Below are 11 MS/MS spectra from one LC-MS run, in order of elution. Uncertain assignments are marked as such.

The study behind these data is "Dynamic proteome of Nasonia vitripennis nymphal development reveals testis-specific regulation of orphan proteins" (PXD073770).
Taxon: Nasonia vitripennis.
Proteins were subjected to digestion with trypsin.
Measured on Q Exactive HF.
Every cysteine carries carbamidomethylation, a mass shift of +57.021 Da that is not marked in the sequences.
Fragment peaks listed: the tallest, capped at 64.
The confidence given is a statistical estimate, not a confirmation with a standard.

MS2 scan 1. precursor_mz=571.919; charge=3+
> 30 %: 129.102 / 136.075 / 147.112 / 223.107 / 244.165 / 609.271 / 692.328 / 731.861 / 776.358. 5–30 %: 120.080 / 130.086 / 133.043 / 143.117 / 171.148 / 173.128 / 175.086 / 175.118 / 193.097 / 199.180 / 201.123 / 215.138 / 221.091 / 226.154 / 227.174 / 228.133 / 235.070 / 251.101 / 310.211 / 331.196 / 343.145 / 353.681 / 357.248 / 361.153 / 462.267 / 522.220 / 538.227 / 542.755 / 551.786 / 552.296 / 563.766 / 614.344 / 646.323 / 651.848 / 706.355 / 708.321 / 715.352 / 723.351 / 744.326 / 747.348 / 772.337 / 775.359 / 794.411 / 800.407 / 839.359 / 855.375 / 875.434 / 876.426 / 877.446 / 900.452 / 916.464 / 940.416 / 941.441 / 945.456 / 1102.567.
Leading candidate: AAHNSGAYTM[Oxidation]GLDMEK via the M+2 peak
Chance of being right: 0.85
Other candidates: -
Chemical formula: C70H110N20O26S2; Calculated monoisotopic mass: 1710.7342 Da; Intensity explained: 35%; From protein: T-complex protein 1 subunit beta (A0A7M7LNN9)
Interpreted peaks: 129.102 (y1-H2O), 130.086 (y1-NH3), 136.075 (Y immonium), 147.112 (y1), 522.220 (y4), 538.227 (b6), 609.271 (b7), 692.328 (y6), 772.337 (b8), 775.359 (y7-CH4SO), 776.358 (y7-CH4SO isotope), 839.359 (y7), 855.375 (b9-H2O), 940.416 (y8)

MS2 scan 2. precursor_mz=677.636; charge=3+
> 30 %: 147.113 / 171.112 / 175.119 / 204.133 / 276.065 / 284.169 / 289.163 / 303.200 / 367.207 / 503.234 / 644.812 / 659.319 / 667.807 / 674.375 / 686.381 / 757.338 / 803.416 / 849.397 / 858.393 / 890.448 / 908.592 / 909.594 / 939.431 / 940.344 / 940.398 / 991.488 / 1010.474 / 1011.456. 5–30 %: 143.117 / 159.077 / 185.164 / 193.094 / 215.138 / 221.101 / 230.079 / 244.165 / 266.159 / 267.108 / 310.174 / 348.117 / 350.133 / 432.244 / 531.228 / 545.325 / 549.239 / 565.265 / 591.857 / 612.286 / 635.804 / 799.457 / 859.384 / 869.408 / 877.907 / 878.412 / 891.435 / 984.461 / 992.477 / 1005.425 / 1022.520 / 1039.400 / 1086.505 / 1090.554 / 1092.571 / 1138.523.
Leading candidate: DCYEDKEVTSEELEVGK via the M+1 peak
Chance of being right: 0.99
Other candidates: -
Chemical formula: C84H132N20O36S; Calculated monoisotopic mass: 2028.8834 Da; Intensity explained: 27%; From protein: 5'-nucleotidase domain-containing protein 1 (A0A7M7H2G7)
Interpreted peaks: 147.113 (y1), 204.133 (y2), 276.065 (b2), 303.200 (y3), 432.244 (y4), 545.325 (y5), 674.375 (y6), 803.416 (y7), 869.408 (y15-NH3++), 877.907 (y15++), 878.412 (y15++ isotope), 890.448 (y8), 940.344 (b7), 991.488 (y9), 1039.400 (b8), 1090.554 (y10)

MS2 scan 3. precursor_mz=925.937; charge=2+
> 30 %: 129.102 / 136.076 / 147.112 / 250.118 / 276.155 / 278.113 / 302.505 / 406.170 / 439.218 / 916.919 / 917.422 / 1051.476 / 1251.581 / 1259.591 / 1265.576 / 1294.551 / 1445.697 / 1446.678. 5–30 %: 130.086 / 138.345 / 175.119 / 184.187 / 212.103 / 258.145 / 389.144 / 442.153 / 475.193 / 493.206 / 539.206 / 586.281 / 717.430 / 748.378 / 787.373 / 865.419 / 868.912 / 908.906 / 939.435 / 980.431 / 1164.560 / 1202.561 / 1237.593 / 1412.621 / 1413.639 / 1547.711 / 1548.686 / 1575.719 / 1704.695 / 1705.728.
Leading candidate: NYQSVGPITGPEFYEK, carrying a sodium ion in place of a proton (+21.982 Da) at an undetermined site
Chance of being right: 0.90
Other candidates: -
From protein: Bleomycin hydrolase (100117484, A0A7M7H9Q7)
Interpreted peaks: 129.102 (y1-H2O), 130.086 (y1-NH3), 136.076 (Y immonium), 147.112 (y1), 250.118 (a2), 258.145 (y2-H2O), 276.155 (y2), 278.113 (b2), 389.144 (b3-NH3), 406.170 (b3), 439.218 (y3), 475.193 (b4-H2O), 493.206 (b4), 586.281 (y4), 787.373 (y14++), 868.912 (y15++), 916.919 (parent-H2O++), 917.422 (parent-NH3++), 1202.561 (y10), 1259.591 (y11), 1265.576 (b12), 1412.621 (b13), 1445.697 (y13), 1547.711 (a14), 1575.719 (b14)

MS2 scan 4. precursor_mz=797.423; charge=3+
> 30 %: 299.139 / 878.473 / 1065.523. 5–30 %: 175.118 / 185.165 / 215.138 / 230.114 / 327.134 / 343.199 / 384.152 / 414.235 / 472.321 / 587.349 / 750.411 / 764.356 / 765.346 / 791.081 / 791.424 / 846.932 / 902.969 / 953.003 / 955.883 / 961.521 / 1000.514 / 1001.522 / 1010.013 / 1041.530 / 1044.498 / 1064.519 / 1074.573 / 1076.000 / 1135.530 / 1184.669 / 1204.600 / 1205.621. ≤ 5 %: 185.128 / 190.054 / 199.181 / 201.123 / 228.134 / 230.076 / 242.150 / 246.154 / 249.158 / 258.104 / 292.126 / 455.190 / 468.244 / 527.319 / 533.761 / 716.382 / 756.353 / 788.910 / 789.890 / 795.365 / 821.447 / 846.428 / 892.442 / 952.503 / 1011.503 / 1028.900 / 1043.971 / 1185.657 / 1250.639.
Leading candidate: ELKDVLLDSLKNEKPESFER via the M+1 peak
Chance of being right: 0.90
Other candidates: -
Chemical formula: C105H173N27O36; Calculated monoisotopic mass: 2388.2537 Da; Intensity explained: 26%; From protein: Sepiapterin reductase (A0A7M7ITD1)
Interpreted peaks: 175.118 (y1), 215.138 (a2), 468.244 (b4-H2O), 716.382 (y18+++), 764.356 (y6), 789.890 (y13++), 791.081 (parent-H2O+++), 791.424 (parent-NH3+++), 846.428 (y14++), 846.932 (y14++ isotope), 892.442 (y7), 902.969 (y15++), 952.503 (y16++), 953.003 (y16++ isotope), 961.521 (b17-NH3++), 1001.522 (y17-NH3++), 1010.013 (y17++), 1135.530 (y9)

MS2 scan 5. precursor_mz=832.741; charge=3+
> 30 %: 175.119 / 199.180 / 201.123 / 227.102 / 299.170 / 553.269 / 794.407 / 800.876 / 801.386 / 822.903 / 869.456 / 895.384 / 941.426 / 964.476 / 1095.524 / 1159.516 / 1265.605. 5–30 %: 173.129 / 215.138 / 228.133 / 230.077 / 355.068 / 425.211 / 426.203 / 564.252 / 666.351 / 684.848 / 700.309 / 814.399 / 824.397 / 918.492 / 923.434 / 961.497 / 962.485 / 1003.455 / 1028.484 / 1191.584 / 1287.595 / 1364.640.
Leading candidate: QNAILSGGGAPEIQMSM[Oxidation]QLGAYSR via the M+1 peak
Chance of being right: 0.85
Other candidates: -
Chemical formula: C104H171N31O36S2; Calculated monoisotopic mass: 2494.1944 Da; Intensity explained: 40%; From protein: T-complex protein 1 subunit delta (100118805, A0A7M7G3I7)
Interpreted peaks: 175.119 (y1), 299.170 (int(NAI)), 425.211 (y3), 553.269 (y5), 666.351 (y6), 794.407 (y7), 869.456 (b10), 923.434 (y8-H2O), 964.476 (y9-CH4SO), 1028.484 (y9), 1095.524 (b12), 1159.516 (y10), 1191.584 (b13-NH3), 1287.595 (y11)

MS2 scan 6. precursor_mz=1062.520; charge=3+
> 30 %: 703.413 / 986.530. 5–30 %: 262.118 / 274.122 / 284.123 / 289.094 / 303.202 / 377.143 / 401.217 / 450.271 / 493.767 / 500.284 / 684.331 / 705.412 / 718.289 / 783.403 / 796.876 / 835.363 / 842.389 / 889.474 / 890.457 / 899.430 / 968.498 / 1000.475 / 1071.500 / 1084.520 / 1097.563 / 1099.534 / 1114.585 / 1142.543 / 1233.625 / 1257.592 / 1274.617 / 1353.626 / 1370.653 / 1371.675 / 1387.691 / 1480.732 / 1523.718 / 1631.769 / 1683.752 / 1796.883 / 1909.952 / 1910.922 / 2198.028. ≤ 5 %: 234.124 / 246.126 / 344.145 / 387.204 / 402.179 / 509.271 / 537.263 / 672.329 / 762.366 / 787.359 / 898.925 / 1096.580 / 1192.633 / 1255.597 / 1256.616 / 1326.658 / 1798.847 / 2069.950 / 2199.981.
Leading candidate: VDESTGEPIRGPDGLCILCQPGEPGVFVGK via the M+2 peak
Chance of being right: 0.99
Other candidates: -
Chemical formula: C137H219N37O46S2; Calculated monoisotopic mass: 3182.5376 Da; Intensity explained: 74%; From protein: Very long-chain fatty acid transport protein (100119540, A0A7M7H2M5)
Interpreted peaks: 246.126 (int(LC-CO)), 274.122 (int(LC)), 284.123 (int(GEP)), 289.094 (int(CQ)), 303.202 (y3), 344.145 (b3), 387.204 (int(LCI)), 401.217 (int(PGVF)), 402.179 (int(LCQ)), 450.271 (y4), 493.767 (y10++), 500.284 (int(PGVFV)), 537.263 (int(PGEPGV)), 703.413 (y7), 718.289 (b7), 762.366 (b15++), 842.389 (b16++), 889.474 (y9), 898.925 (b17++), 899.430 (b17++ isotope), 986.530 (y10), 1084.520 (b10), 1096.580 (y11-H2O), 1097.563 (y11-NH3), 1099.534 (b20++), 1114.585 (y11), 1233.625 (y23++), 1256.616 (y12-H2O), 1257.592 (y12-NH3), 1274.617 (y12), 1326.658 (y25++), 1353.626 (b13), 1370.653 (y13-NH3), 1387.691 (y13), 1523.718 (b15), 1683.752 (b16), 1796.883 (b17), 1909.952 (b18), 2069.950 (b19), 2198.028 (b20)

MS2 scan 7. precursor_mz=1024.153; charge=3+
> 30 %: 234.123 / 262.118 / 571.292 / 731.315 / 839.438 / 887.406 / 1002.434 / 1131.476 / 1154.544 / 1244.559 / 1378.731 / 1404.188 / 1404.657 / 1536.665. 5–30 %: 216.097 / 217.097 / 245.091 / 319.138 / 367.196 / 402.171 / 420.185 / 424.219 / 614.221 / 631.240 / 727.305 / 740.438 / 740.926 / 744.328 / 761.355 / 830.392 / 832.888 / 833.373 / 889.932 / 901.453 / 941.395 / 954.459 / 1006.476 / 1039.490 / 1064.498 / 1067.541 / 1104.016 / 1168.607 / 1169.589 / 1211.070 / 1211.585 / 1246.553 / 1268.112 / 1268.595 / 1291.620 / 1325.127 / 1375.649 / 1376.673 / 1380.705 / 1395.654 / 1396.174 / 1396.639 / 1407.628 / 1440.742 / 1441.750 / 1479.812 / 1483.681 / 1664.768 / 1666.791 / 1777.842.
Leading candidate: NFGTNNITESNVIKEYLEDGVCFGYGK via the M+2 peak
Chance of being right: 0.99
Other candidates: -
Chemical formula: C135H202N34O46S; Calculated monoisotopic mass: 3067.4233 Da; Intensity explained: 65%; From protein: Motile sperm domain-containing protein 2 (A0A7M6UF45)
Interpreted peaks: 216.097 (int(TN)), 234.123 (a2), 245.091 (b2-NH3), 262.118 (b2), 319.138 (b3), 367.196 (y3), 402.171 (b4-H2O), 420.185 (b4), 424.219 (y4), 571.292 (y5), 631.240 (b6-NH3), 731.315 (y6), 744.328 (b7-NH3), 761.355 (b7), 830.392 (y7), 832.888 (y14++), 887.406 (y8), 1002.434 (y9), 1039.490 (y18++), 1104.016 (y19++), 1131.476 (y10), 1154.544 (y20++), 1211.070 (y21++), 1244.559 (y11), 1268.112 (y22++), 1325.127 (y23++), 1375.649 (y24++), 1376.673 (a13), 1395.654 (y25-NH3++), 1404.657 (b13), 1407.628 (y12), 1536.665 (y13), 1664.768 (y14), 1777.842 (y15)

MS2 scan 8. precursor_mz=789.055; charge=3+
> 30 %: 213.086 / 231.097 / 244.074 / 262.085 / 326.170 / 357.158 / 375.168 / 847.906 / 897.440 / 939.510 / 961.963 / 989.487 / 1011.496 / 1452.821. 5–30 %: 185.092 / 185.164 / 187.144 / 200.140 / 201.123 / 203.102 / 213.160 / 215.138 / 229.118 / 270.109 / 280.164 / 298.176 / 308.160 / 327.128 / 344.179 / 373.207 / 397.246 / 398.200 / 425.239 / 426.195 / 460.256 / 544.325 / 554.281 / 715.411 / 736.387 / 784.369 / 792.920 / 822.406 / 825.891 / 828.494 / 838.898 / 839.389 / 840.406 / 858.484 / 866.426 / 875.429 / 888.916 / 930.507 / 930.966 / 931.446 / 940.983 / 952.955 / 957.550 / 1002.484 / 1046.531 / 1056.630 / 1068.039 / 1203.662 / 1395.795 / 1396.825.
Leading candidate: ETIVEVPTVTWEDIGGLQNVK + a calcium ion in place of two protons (+37.947 Da) (site open)
Chance of being right: 0.40
Other candidates: -
Interpreted peaks: 203.102 (a2), 213.086 (b2-H2O), 231.097 (b2), 280.164 (int(VPT-H2O)), 298.176 (int(VPT)), 326.170 (b3-H2O), 344.179 (b3), 397.246 (int(VPTV)), 425.239 (b4-H2O), 554.281 (b5-H2O), 715.411 (y7), 828.494 (y8), 838.898 (y15-H2O++), 839.389 (y15-NH3++), 847.906 (y15++), 897.440 (y16++), 952.955 (y17-H2O++), 961.963 (y17++), 1002.484 (y18-H2O++), 1011.496 (y18++), 1068.039 (y19++)

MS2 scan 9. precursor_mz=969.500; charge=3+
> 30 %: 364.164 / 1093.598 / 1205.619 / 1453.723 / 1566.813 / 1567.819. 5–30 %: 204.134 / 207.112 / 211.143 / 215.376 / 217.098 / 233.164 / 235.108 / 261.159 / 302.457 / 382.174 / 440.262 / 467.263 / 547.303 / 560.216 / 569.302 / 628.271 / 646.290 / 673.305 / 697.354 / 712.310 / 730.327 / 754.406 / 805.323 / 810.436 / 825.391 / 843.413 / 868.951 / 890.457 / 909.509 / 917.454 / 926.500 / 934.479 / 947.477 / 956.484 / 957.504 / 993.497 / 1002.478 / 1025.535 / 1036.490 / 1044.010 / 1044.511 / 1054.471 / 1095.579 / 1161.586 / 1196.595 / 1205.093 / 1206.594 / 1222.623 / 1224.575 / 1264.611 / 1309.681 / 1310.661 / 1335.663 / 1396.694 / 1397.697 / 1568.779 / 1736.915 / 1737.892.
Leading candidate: FSFISDDELLGILGSSEPSVIQEHVGK via the M+3 peak
Chance of being right: 0.99
Other candidates: -
Chemical formula: C130H203N31O44; Calculated monoisotopic mass: 2902.4600 Da; Intensity explained: 71%
Interpreted peaks: 204.134 (y2), 207.112 (a2), 217.098 (b2-H2O), 233.164 (int(FI-CO)), 235.108 (b2), 261.159 (int(FI)), 364.164 (b3-H2O), 382.174 (b3), 440.262 (y4), 547.303 (y10++), 569.302 (y5), 697.354 (y6), 810.436 (y7), 868.951 (y17++), 890.457 (y25+++), 909.509 (y8), 1054.471 (b9), 1093.598 (y10), 1095.579 (y21-NH3++), 1161.586 (y22++), 1196.595 (y23-NH3++), 1205.093 (y23++), 1205.619 (y11-NH3), 1222.623 (y11), 1224.575 (b11), 1309.681 (y12), 1396.694 (y13), 1397.697 (y13 isotope), 1453.723 (y14), 1566.813 (y15), 1567.819 (y15 isotope), 1736.915 (y17)

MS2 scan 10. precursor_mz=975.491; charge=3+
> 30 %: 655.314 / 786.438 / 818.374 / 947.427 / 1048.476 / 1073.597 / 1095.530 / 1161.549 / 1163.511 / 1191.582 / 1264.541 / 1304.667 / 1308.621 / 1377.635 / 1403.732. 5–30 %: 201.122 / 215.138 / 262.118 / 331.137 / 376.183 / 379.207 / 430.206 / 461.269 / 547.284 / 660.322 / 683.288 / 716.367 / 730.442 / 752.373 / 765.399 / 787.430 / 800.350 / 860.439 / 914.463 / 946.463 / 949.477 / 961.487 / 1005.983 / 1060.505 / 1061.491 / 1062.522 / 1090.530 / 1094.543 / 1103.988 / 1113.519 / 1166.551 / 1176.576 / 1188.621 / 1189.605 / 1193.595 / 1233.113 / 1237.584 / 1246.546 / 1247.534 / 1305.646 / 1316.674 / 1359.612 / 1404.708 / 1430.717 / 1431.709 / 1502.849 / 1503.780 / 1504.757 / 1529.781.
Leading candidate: LAM[Oxidation]QLNNLPLIEDIFTNCPDLSVQK with a sodium ion in place of a proton (+21.982 Da) (unlocalised)
Chance of being right: 0.40
Other candidates: -
Interpreted peaks: 461.269 (y4), 786.438 (y7), 914.463 (b8), 946.463 (y8), 1005.983 (y17++), 1060.505 (y9), 1062.522 (y18++), 1161.549 (y10), 1176.576 (y20++), 1233.113 (y21++), 1308.621 (y11)

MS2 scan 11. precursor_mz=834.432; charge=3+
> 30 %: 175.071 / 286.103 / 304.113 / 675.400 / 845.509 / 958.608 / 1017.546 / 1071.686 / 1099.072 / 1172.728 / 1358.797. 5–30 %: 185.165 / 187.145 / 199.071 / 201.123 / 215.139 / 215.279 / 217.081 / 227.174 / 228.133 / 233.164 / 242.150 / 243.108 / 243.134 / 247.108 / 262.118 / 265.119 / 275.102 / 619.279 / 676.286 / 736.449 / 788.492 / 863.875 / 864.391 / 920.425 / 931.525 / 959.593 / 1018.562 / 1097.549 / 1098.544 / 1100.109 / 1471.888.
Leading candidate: SSEYGDENFLWTLLGLSEALKK via the M+1 peak
Chance of being right: 0.99
Other candidates: -
Chemical formula: C114H174N26O37; Calculated monoisotopic mass: 2499.2533 Da; Intensity explained: 75%; From protein: Tetratricopeptide repeat protein 25 (A0A7M7LRY4)
Interpreted peaks: 175.071 (b2), 187.145 (int(TL-CO)), 199.071 (int(SE-H2O)), 201.123 (int(LS)), 215.139 (int(TL)), 217.081 (int(SE)), 227.174 (int(LL)), 262.118 (int(NF)), 286.103 (b3-H2O), 304.113 (b3), 675.400 (y6), 736.449 (y13++), 788.492 (y7), 845.509 (y8), 931.525 (y16++), 958.608 (y9), 1017.546 (y18++), 1071.686 (y10), 1099.072 (y19++), 1172.728 (y11), 1358.797 (y12), 1471.888 (y13)